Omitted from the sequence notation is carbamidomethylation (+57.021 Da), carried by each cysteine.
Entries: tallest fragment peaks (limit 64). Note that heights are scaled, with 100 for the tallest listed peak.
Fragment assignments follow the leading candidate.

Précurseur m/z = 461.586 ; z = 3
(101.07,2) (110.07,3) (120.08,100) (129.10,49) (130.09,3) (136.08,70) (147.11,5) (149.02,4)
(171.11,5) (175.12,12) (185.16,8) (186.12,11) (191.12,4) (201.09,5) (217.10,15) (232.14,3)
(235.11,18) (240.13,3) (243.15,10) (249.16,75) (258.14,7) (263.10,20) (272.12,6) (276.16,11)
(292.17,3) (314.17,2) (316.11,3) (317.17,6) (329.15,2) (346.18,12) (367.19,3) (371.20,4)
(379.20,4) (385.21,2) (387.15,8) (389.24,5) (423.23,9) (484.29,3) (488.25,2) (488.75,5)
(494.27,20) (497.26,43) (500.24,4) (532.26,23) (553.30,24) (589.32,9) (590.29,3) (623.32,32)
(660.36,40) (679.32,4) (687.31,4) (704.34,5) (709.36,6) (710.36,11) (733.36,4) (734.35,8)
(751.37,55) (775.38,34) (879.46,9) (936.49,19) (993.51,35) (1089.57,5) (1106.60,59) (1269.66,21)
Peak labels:
mz,ion
101.07,imm. Q
120.08,imm. F
136.08,imm. Y
171.11,internal-IG
175.12,y1
186.12,internal-GK
201.09,internal-EA
243.15,internal-GGK
249.16,a2
367.19,y6-H2O 2+
371.20,internal-GGKQ
423.23,y3
488.25,y9-H2O 2+
488.75,y9-NH3 2+
494.27,y4
497.26,y9 2+
623.32,y5
733.36,y6-H2O
734.35,y6-NH3
751.37,y6
879.46,y7
936.49,y8
993.51,y9
1089.57,b10-H2O
1106.60,y10
1269.66,y11
Call: IYIGGKQEAFTR
Est. probability: 0.99
PTMs: none; Monoisotopic mass: 1381.7354 Da; Cleavages seen: 10 of 11; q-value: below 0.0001; From protein: NADP-dependent oxidoreductase domain-containing protein (SMACR_09251, A0A8S8ZJJ8); Protein's organism: Sordaria macrospora; Order not shown by the fragments: F10-T11
Probably mixed in: FDAEAIEK/2 at m/z 461.73, with y1 147.11, b2 263.10, y2 276.16, y3 389.24, y5 589.32, y6 660.36, y7 775.38

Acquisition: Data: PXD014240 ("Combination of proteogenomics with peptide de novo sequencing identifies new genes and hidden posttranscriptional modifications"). The sample analysed here came from Sordaria macrospora. Sample details: strain: R19027 (wild type); genotype: wild type; genome: PRJNA391581; material: mycelium; time: 7 days; medium: BMM liquid medium; method: trypsin digestion, pH 8. Digested with trypsin.